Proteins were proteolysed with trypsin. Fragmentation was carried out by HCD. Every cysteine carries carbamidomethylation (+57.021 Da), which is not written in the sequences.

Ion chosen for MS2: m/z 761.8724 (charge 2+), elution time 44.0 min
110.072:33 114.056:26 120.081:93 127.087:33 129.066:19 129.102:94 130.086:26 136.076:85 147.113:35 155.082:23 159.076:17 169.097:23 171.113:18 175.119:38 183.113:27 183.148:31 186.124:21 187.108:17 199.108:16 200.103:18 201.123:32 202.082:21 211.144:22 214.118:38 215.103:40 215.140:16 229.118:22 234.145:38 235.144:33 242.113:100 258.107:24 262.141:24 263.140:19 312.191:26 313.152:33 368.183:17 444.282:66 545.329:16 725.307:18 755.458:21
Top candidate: VDISAVNVSNFDDK
Posterior probability: 90%
Other candidates: none
PTMs: none; Theoretical neutral mass: 1521.7311 Da; Precursor mass error: -0.6 ppm; Share of listed intensity explained: 26%; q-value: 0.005; Precursor neutral mass: 1521.730 Da
Fragment annotation: 147.113 = y1+, 262.141 = y2+, 725.307 = y6+, 215.103 = b2+, 129.102 = y1-H2O+, 130.086 = y1-NH3+, 187.108 = a2+, 120.081 = F immonium